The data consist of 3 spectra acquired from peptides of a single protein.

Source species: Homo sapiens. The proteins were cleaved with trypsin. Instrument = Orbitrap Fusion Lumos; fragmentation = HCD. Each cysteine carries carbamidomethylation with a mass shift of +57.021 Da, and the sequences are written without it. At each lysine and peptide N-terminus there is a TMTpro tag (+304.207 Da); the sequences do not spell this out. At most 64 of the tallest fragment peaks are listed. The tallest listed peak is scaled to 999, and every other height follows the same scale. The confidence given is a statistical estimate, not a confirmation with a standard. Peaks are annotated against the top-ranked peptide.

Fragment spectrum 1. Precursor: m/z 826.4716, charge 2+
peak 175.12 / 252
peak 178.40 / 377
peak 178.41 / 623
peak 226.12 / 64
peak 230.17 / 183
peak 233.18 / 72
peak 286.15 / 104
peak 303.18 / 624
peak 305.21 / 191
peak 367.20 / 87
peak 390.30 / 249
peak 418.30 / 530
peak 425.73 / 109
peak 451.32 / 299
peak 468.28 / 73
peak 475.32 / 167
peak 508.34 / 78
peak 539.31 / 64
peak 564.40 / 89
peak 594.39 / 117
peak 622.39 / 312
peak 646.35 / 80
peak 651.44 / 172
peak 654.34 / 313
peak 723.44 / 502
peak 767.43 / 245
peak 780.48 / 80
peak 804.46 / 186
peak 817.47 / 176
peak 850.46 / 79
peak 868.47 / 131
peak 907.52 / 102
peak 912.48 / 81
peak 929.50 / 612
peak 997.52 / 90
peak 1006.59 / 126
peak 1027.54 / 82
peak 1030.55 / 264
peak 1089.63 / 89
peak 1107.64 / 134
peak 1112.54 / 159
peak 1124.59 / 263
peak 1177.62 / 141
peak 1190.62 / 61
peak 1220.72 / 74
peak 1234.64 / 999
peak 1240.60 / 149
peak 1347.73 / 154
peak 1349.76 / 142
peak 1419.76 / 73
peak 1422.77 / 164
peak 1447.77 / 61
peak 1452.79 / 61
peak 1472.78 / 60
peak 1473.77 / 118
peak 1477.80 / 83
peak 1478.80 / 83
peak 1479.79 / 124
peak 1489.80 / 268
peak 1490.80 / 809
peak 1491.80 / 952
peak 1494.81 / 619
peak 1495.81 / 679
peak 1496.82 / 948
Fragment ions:
175.12,y_1
286.15,y_2-17
303.18,y_2
305.21,intact tag
390.30,a_1
418.30,b_1
475.32,b_2
594.39,a_3
622.39,b_3
646.35,y_5
723.44,b_4
817.47,prec-18^2+
907.52,b_6
912.48,y_8-17
929.50,y_8
1006.59,b_7
1030.55,y_9
1089.63,b_8-18
1107.64,b_8
1177.62,y_10
1220.72,b_9
1234.64,y_11
1349.76,b_10
Peptide candidates:
1. LGFTPSVTIEQR (99%)

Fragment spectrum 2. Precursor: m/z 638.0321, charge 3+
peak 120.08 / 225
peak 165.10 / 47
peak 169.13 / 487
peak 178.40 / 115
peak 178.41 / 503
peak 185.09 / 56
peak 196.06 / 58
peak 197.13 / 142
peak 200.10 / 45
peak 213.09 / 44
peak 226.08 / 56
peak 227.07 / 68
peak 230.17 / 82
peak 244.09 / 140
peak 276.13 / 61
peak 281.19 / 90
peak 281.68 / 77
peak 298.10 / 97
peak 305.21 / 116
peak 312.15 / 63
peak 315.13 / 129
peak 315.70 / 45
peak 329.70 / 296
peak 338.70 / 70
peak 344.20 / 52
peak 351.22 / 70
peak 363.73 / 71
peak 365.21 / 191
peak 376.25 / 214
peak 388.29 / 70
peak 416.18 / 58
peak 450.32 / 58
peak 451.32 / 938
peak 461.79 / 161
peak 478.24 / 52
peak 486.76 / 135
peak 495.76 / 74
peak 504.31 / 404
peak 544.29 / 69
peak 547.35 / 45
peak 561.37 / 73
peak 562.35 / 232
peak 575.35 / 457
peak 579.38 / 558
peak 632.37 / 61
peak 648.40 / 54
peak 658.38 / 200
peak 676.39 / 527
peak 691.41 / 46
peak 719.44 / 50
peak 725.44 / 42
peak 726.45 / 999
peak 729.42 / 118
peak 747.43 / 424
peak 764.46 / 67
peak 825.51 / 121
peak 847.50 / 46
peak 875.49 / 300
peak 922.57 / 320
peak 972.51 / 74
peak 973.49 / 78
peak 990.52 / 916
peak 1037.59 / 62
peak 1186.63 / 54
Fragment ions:
120.08,F immonium
169.13,internal-PV-28
185.09,internal-DP-28
197.13,internal-PV
200.10,internal-QA
213.09,internal-DP
244.09,internal-QD
276.13,internal-FQ
281.68,y_2-17^2+
305.21,intact tag
312.15,internal-DPV
315.13,internal-AQD
344.20,internal-PVF
363.73,y_3^2+
376.25,b_1
416.18,internal-TAQD
451.32,y_1
461.79,y_5^2+
504.31,b_2
547.35,a_3
561.37,y_2-18
562.35,y_2-17
575.35,b_3
579.38,y_2
648.40,a_4
658.38,b_4-18
676.39,b_4
719.44,a_5
726.45,y_3
729.42,b_5-18
747.43,b_5
825.51,y_4
847.50,a_6
875.49,b_6
922.57,y_5
972.51,b_7-18
973.49,b_7-17
990.52,b_7
1037.59,y_6
1186.63,b_9
Peptide candidates:
1. AQATAQDPVFQK (99%)

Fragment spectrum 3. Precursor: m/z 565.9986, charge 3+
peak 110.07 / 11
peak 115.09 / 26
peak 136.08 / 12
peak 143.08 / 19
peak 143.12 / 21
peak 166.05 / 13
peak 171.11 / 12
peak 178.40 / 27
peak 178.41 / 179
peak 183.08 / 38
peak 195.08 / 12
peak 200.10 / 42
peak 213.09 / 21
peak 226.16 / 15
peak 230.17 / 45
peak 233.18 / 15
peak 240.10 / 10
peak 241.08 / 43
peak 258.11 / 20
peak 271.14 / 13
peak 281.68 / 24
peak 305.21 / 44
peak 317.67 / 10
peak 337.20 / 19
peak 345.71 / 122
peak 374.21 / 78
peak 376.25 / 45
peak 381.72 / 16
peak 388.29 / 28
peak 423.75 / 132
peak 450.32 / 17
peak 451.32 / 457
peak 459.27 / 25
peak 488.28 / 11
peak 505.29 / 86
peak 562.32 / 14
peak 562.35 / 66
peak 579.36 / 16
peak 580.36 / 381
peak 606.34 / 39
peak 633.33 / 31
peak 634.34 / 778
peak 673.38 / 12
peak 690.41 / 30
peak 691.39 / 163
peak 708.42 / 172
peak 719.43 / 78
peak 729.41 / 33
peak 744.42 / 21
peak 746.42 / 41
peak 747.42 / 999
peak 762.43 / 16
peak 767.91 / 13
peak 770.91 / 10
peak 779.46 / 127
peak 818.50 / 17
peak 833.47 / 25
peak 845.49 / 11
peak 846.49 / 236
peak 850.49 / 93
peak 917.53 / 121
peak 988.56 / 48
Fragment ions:
115.09,internal-AA-28
143.08,internal-AA
143.12,internal-VA-28
171.11,internal-VA
200.10,internal-AQ
226.16,y_1^2+
240.10,internal-QE-18
258.11,internal-QE
271.14,internal-AAQ
281.68,y_2-18^2+
305.21,intact tag
345.71,y_3-18^2+
376.25,b_1
381.72,y_4-17^2+
451.32,y_1
505.29,b_2
562.35,y_2-18
580.36,y_2
606.34,a_3
634.34,b_3
690.41,y_3-18
691.39,y_3-17
708.42,y_3
719.43,a_4
729.41,b_4-18
747.42,b_4
762.43,y_4-17
779.46,y_4
818.50,a_5
833.47,y_5-17
846.49,b_5
850.49,y_5
917.53,b_6
988.56,b_7
Peptide candidates:
1. AEEIVAAQEK (99%)

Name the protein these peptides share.
Transformation/transcription domain-associated protein (TRRAP, Q9Y4A5).